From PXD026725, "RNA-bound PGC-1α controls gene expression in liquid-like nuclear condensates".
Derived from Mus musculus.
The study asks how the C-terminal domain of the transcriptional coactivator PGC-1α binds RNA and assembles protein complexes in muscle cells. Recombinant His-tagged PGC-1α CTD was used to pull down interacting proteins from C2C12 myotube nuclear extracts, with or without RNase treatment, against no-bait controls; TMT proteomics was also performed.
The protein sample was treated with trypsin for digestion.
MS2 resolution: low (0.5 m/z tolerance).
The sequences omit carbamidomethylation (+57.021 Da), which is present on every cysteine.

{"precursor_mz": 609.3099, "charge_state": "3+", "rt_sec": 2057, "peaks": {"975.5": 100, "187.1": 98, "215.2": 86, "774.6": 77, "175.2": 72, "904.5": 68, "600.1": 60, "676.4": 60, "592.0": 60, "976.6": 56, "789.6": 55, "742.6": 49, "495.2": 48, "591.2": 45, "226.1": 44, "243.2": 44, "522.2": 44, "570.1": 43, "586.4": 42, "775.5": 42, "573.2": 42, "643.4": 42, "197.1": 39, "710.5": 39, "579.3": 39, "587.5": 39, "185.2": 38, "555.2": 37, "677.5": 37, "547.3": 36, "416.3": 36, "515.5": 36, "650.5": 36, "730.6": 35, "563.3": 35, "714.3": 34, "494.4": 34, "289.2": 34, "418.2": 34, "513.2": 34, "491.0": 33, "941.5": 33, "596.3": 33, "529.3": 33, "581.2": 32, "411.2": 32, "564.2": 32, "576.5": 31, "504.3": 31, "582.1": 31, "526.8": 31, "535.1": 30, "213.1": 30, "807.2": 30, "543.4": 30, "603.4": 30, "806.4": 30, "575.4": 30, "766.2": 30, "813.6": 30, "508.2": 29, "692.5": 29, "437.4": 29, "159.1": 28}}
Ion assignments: y1 = 175.2, a2 = 187.1, b2 = 215.2, b5 = 529.3, y10 2+ = 600.1, precursor-H2O 3+ = 603.4, y5 = 643.4, y6 = 714.3, y13 2+ = 742.6, y14 2+ = 806.4, y8 = 941.5
Putative peptide: TLKDAVKEVQASM[+15.9949]M[+15.9949]SR, probability 99%
Mods: oxidation on M13 and oxidation on M14
Molecular formula: C74H132N22O27S2
Mass error: +0.3 ppm
Backbone bonds with an ion: 8 of 15
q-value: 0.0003
Protein match: Cytoskeleton-associated protein 4 (Ckap4, Q8BMK4)
Protein positions: 268-283
Species: Mus musculus
Measured neutral mass: 1824.908 Da
Order taken from the database: T1-L2, D4-A5, K7-E8, V9-Q10, S12-S15